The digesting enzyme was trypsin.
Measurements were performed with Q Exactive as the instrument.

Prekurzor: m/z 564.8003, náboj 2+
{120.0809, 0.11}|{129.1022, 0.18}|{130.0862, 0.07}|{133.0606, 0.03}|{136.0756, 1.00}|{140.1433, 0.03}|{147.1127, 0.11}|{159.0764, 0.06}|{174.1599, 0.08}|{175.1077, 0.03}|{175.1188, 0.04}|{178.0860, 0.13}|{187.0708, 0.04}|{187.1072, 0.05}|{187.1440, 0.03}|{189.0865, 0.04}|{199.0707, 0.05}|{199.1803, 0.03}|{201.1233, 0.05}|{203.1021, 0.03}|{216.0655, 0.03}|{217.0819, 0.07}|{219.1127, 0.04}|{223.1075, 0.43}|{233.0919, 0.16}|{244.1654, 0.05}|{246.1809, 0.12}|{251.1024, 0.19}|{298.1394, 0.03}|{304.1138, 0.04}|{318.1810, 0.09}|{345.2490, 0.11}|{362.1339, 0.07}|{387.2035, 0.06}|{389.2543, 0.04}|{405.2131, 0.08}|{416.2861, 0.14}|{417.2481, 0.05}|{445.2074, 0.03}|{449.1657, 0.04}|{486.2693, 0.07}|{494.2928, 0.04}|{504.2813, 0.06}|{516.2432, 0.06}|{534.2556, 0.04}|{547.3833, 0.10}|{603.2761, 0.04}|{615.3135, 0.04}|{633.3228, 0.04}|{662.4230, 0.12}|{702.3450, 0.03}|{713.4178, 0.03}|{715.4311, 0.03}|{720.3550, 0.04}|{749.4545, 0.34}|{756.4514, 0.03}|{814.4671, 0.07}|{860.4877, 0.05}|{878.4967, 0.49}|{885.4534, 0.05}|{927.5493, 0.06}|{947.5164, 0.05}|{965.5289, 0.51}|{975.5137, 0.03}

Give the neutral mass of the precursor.
1127.586 Da = 2 × (m/z − 1.00728).

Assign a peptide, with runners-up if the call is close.
YSESVFAVVK (99%)

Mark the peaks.
mz,ion
147.1127,y1 +K
246.1809,y2 +V
345.2490,y3 +V
416.2861,y4 +A
662.4230,y6 +VF
749.4545,y7 +S
878.4967,y8 +E
965.5289,y9 +S
251.1024,b2 +YS
129.1022,y1-H2O
130.0862,y1-NH3
860.4877,y8-H2O
947.5164,y9-H2O
233.0919,b2-H2O
362.1339,b3-H2O
449.1657,b4-H2O
223.1075,a2
187.1072,int(SV)
189.0865,int(SE-CO)
199.0707,int(SE-H2O)
217.0819,int(SE)
219.1127,int(FA)
304.1138,int(SES)
318.1810,int(VFA)
405.2131,int(SVFA)
417.2481,int(VFAV)
120.0809,imm. F
136.0756,imm. Y